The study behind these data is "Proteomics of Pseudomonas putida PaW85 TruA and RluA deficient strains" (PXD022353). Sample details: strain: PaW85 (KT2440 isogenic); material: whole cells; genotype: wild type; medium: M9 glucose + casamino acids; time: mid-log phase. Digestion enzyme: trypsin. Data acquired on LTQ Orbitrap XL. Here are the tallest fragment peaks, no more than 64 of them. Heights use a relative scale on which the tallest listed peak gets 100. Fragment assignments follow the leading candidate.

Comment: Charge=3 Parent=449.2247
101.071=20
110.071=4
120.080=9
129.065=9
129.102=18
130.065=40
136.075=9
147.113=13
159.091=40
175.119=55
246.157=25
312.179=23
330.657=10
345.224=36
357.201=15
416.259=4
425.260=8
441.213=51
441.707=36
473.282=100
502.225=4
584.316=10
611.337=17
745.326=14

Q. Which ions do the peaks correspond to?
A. 473.282 = y5 | 175.119 = y1 | 159.091 = Imm-W | 345.224 = y3 | 246.157 = y2 | 101.071 = Imm-Q | 745.326 = b6 | 584.316 = y6-NH3 | 129.065 = int GA | 416.259 = y4 | 502.225 = b4

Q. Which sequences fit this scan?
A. DTREWGQGAVAR
Confidence: 0.99

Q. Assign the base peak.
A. m/z 473.282, ion y5, the last 5 residues (GAVAR), charge 1+.

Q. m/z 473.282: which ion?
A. The signal at m/z 473.282 is annotated y5: the last 5 residues (GAVAR), charge 1+.

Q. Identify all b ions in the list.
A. b4 and b6.